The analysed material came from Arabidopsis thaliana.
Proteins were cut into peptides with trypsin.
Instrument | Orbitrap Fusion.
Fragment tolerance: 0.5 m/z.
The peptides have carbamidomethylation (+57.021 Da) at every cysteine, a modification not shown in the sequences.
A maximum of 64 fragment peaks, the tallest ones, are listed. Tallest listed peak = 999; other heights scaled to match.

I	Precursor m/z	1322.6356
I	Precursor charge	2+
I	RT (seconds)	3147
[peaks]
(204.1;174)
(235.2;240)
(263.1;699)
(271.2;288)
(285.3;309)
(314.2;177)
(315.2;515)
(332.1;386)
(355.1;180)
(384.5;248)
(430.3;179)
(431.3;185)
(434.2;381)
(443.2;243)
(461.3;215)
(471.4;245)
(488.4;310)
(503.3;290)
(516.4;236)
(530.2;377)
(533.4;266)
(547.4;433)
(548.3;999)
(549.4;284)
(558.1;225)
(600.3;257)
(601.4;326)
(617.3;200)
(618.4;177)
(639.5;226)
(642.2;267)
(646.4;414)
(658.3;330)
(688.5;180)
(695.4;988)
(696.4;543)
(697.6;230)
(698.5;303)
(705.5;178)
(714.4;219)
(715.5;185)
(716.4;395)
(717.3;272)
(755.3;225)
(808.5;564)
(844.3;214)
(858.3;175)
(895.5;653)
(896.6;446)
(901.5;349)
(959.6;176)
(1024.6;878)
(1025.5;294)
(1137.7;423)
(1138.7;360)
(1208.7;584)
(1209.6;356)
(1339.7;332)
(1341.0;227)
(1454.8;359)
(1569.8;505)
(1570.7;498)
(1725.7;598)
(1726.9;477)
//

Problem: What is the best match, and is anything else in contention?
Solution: VYVGNLSWGVDDMALESLFSEQGK
Conf.: secure

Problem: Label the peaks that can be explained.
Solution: y2 204.1; y3 332.1; y4 461.3; y5 548.3; y6 695.4; y7 808.5; y8 895.5; y9 1024.6; y10 1137.7; y11 1208.7; y12 1339.7; y13 1454.8; y14 1569.8; y16 1725.7; b2 263.1; b5 533.4; b6 646.4; y3-H2O 314.2; y4-H2O 443.2; b5-NH3 516.4; b7-NH3 716.4; b8-H2O 901.5; b9-NH3 959.6; a2 235.2; a7 705.5; y5 isotope 549.4; y6 isotope 696.4; y8 isotope 896.6; y9 isotope 1025.5; y10 isotope 1138.7; y11 isotope 1209.6; y14 isotope 1570.7; y16 isotope 1726.9

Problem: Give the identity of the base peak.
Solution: m/z 548.3, ion y5, the last 5 residues (SEQGK), charge 1+.

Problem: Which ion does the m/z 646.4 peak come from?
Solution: m/z 646.4, ion b6, the first 6 residues (VYVGNL), charge 1+.

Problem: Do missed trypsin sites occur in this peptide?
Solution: Zero missed sites.